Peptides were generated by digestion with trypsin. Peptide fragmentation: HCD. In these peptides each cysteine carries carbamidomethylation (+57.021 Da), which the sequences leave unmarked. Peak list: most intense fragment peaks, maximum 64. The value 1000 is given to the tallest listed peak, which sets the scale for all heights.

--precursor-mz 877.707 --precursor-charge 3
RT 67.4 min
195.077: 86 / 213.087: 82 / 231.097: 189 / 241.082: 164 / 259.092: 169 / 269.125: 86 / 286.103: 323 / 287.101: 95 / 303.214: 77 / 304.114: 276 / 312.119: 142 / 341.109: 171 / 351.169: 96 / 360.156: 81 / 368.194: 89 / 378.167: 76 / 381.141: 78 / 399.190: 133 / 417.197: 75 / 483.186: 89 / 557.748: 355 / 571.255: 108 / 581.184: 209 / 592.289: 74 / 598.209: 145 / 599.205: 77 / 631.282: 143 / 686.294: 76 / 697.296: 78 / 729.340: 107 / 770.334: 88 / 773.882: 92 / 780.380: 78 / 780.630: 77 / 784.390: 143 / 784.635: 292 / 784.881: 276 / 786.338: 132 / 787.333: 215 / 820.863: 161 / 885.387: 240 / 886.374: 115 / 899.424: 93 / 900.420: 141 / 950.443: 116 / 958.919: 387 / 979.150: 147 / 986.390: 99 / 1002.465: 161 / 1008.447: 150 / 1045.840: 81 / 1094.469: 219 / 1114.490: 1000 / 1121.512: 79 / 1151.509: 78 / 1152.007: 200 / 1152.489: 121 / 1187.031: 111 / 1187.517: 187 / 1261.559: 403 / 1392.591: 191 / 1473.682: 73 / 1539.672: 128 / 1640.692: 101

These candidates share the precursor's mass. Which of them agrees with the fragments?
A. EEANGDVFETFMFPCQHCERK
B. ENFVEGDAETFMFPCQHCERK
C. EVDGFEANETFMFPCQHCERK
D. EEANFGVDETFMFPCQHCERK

It is A, EEANGDVFETFMFPCQHCERK. Matches (b and y ions) = 19 for A, 13 for B, 13 for C and 17 for D.

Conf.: very high
Annotated peaks:
| m/z | ion |
|---|---|
| 231.097 | a2 |
| 241.082 | b2-H2O |
| 259.092 | b2 |
| 287.101 | int. NGD |
| 303.214 | y2 |
| 312.119 | b3-H2O |
| 360.156 | int. FET-H2O |
| 378.167 | int. FET |
| 483.186 | b5-H2O |
| 557.748 | y8 2+ |
| 592.289 | y4 |
| 598.209 | b6-H2O |
| 599.205 | b6-NH3 |
| 631.282 | y9 2+ |
| 729.340 | y5 |
| 770.334 | y11 2+ |
| 820.863 | y12 2+ |
| 885.387 | y13 2+ |
| 958.919 | y14 2+ |
| 1008.447 | y15 2+ |
| 1094.469 | y17 2+ |
| 1114.490 | y8 |
| 1151.509 | y18 2+ |
| 1152.007 | y18 2+ M+1 |
| 1187.031 | y19 2+ |
| 1261.559 | y9 |
| 1392.591 | y10 |
| 1539.672 | y11 |
| 1640.692 | y12 |